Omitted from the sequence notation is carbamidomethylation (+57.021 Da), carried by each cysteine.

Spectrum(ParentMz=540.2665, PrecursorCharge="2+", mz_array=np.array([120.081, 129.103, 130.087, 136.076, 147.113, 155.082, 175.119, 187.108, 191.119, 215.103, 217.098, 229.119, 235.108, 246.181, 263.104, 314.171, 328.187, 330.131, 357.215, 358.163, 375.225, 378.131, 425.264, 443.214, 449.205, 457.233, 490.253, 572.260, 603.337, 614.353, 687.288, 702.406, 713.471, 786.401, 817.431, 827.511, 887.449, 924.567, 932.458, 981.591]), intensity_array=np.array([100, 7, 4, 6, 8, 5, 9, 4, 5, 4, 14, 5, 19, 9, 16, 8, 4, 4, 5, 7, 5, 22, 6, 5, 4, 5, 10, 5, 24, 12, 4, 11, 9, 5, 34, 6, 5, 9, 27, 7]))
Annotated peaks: {"y1 +K": 147.113, "y2 +V": 246.181, "y3 +E": 375.225, "y4 +D": 490.253, "y5 +L": 603.337, "y6 +V": 702.406, "y7 +D": 817.431, "y8 +D": 932.458, "b2 +FD": 263.104, "b3 +D": 378.131, "y1-H2O": 129.103, "y1-NH3": 130.087, "y3-H2O": 357.215, "a2": 235.108, "internal DV-CO": 187.108, "internal DV": 215.103, "internal LD": 229.119, "internal DVL": 328.187, "internal DDV": 330.131, "internal LDE": 358.163, "internal DDVL": 443.214, "internal VLDE": 457.233, "imm(F)": 120.081}
Sequence: FDDVLDEVK
Chance of being right: 0.99
Also possible: n/a
Calculated mass: 1078.5183 Da; Explained intensity: 74%; Bonds covered: 8 of 8; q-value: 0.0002; From protein: Phospho-2-dehydro-3-deoxyheptonate aldolase (aroH2, A0ABY3Z8L0); Protein positions: 370-378; Taxon: Streptomyces rimosus; Neutral mass: 1078.518 Da

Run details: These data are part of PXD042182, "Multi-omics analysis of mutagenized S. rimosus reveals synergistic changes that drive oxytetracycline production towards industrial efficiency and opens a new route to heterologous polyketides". Taxonomy: Streptomyces rimosus subsp. rimosus. Sample conditions: material: cells. Digestion enzyme: trypsin. Instrument of acquisition: Q Exactive HF. The peak lists were processed by MaxQuant, which moves fragments of known charge to their 1+ m/z.